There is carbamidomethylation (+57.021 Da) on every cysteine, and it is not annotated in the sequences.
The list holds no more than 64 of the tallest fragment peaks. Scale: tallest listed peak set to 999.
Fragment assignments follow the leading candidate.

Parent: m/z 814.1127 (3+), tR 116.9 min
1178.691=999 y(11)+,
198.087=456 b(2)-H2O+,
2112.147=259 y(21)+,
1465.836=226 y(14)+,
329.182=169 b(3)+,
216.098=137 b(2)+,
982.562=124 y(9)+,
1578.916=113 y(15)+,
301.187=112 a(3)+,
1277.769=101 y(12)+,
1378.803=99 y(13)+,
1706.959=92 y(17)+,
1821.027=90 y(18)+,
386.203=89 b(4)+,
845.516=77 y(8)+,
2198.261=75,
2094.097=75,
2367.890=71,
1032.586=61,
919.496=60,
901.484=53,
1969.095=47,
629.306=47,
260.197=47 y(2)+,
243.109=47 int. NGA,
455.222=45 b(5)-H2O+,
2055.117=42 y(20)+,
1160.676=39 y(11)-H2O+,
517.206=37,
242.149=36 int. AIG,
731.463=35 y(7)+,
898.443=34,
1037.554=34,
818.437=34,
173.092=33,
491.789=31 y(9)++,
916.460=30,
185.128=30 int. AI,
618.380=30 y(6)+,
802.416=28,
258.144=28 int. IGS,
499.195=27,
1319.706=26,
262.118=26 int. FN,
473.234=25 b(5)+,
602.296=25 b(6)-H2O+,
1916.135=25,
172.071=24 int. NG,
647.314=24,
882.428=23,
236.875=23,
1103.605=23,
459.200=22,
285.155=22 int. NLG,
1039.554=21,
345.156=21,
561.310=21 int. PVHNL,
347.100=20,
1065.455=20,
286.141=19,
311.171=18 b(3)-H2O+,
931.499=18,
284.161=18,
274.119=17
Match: (+43.01)-TAIGSFNGALSTVPVHNLGTTVIK (90%)
PTMs: carbamylation on the N-terminus
Molecular formula: C108H178N30O34
Precursor error: +1.7 ppm
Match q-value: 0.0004
Observed mass: 2439.316 Da
Order not shown by the fragments: T1-A2, G8-A9, P14-V15, G19-V22, I23-K24

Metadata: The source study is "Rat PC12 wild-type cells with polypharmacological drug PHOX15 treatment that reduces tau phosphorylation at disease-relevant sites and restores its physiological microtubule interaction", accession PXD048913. Material from Rattus norvegicus was analysed. The proteins had been digested by trypsin. MS/MS acquired on Q Exactive.